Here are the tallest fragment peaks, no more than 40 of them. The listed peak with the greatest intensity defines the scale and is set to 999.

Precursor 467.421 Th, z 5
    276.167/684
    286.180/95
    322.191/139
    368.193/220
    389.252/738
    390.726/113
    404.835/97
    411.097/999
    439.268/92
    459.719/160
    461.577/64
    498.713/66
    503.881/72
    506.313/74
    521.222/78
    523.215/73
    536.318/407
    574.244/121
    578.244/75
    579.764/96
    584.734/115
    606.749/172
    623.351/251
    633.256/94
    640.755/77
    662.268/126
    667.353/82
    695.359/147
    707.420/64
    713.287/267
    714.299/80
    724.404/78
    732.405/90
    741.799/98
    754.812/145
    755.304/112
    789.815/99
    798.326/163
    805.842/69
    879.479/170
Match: AILAHPEFIEGDYDTSFLTR and a calcium ion in place of two protons (+37.947 Da), position not fixed by the fragments
Reliability: probable, 90%
Source protein: Propionyl-CoA carboxylase, alpha subunit (pccA, Q1DDA2)
Precursor neutral mass: 2332.069 Da
Peaks accounted for:
    276.167/684 <y_2>
    286.180/95 <none>
    322.191/139 <LAH internal>
    368.193/220 <none>
    389.252/738 <y_3>
    390.726/113 <none>
    404.835/97 <none>
    411.097/999 <none>
    439.268/92 <none>
    459.719/160 <none>
    461.577/64 <none>
    498.713/66 <none>
    503.881/72 <none>
    506.313/74 <b_5>
    521.222/78 <none>
    523.215/73 <none>
    536.318/407 <y_4>
    574.244/121 <none>
    578.244/75 <y_9++>
    579.764/96 <none>
    584.734/115 <none>
    606.749/172 <y_10++>
    623.351/251 <y_5>
    633.256/94 <none>
    640.755/77 <none>
    662.268/126 <y_11-H2O++>
    667.353/82 <none>
    695.359/147 <none>
    707.420/64 <none>
    713.287/267 <none>
    714.299/80 <none>
    724.404/78 <y_6>
    732.405/90 <b_7>
    741.799/98 <none>
    754.812/145 <none>
    755.304/112 <none>
    789.815/99 <none>
    798.326/163 <none>
    805.842/69 <none>
    879.479/170 <b_8>

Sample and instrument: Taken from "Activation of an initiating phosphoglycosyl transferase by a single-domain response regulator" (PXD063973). This sample is of Myxococcus xanthus DK 1622 origin. The digesting enzyme was trypsin. Recorded with HCD fragmentation (instrument: Orbitrap Exploris 480).